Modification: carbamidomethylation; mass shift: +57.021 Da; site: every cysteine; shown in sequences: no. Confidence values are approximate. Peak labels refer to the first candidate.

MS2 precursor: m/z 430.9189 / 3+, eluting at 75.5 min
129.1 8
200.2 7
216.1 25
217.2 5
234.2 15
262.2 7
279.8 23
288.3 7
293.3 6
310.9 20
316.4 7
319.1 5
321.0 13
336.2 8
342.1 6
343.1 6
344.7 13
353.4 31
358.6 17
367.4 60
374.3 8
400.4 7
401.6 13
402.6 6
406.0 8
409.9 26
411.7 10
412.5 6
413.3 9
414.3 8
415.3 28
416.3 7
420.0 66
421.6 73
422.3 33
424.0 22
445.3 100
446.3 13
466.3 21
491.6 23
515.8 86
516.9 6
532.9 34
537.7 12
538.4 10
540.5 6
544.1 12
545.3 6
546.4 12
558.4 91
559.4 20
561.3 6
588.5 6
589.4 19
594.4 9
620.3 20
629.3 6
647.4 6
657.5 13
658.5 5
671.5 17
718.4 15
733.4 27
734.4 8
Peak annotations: 374.3 = y3 +NLK | 445.3 = y4 +A | 558.4 = y5 +L | 279.8 = y5^2 | 671.5 = y6 +L | 336.2 = y6^2 | 400.4 = y7^2 +Q | 546.4 = y9^2 +YE | 200.2 = b2 +AK | 620.3 = b5 +YEQ | 310.9 = b5^2 | 733.4 = b6 +L | 367.4 = b6^2 | 424.0 = b7^2 +L | 129.1 = y1-H2O | 446.3 = y4 13C | 559.4 = y5 13C | 734.4 = b6 13C
Proposed peptide: AKYEQLLANLK
Posterior probability: 0.99
Runners-up: none
Theoretical neutral mass: 1289.7343 Da | Bond coverage: 6 of 10 | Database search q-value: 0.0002 | Observed mass: 1289.735 Da | Stretches of unproven order: A1-K2, Y3-E4, N9-K11

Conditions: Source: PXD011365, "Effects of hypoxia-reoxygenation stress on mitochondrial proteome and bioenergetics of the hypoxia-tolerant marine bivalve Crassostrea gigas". The sample was sourced from Magallana gigas. Sample conditions: material: gill mitochondria; extract: phosphoprotein-enriched mitochondrial proteins. Proteolytic enzyme: trypsin. Fragment ions were generated by CID. Fragments were measured at unit resolution, so match them within 0.5 m/z.